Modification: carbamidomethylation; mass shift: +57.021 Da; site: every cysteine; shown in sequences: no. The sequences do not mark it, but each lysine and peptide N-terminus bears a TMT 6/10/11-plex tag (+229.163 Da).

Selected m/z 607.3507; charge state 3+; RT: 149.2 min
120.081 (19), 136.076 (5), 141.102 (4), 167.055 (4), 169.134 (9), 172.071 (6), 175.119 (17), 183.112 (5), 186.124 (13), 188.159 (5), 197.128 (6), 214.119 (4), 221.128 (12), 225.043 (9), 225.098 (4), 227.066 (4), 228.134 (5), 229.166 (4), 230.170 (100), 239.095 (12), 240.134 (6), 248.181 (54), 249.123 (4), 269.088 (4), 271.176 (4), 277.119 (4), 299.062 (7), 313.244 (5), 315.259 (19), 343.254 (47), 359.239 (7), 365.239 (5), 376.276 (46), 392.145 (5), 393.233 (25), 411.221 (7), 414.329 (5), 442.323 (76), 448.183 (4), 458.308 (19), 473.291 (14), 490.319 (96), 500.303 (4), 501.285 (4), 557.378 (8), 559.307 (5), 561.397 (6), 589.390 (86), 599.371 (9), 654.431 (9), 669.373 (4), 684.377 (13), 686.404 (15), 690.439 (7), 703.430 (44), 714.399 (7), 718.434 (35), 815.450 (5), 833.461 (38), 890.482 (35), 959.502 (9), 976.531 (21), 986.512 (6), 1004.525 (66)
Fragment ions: 376.276 (y1 +K) | 490.319 (y2 +N) | 703.430 (y4 +NV) | 411.221 (y9(3+)) | 343.254 (b1 +I) | 442.323 (b2 +V) | 589.390 (b3 +F) | 718.434 (b4 +E) | 833.461 (b5 +D) | 890.482 (b6 +G) | 1004.525 (b7 +N) | 473.291 (y2-17) | 686.404 (y4-17) | 815.450 (b5-18) | 986.512 (b7-18) | 315.259 (a1) | 414.329 (a2) | 561.397 (a3) | 690.439 (a4) | 976.531 (a7) | 172.071 (internal-GN) | 186.124 (internal-NV-28) | 214.119 (internal-NV) | 228.134 (internal-NI) | 249.123 (internal-FE-28) | 277.119 (internal-FE) | 392.145 (internal-FED) | 120.081 (imm(F)) | 230.170 (tag ion)
Peptide: IVFEDGNINVNK
Confidence: secure, 99%
Modified residues: only the fixed ones
Calculated mass: 1819.0245 Da
Matched intensity: 73%
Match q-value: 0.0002
Organism: Homo sapiens
Neutral mass: 1819.030 Da
Order taken from the database: N9-V10

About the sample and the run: In terms of species, the sample is from Homo sapiens. Recorded for this sample: material: lung tissue; clinical group: never-smoker lung adenocarcinoma without EGFR or ALK alteration; extract: tryptic peptides, high-pH reversed-phase fraction, global proteome; fraction: 3. Digested with trypsin. These are HCD spectra acquired on Q Exactive.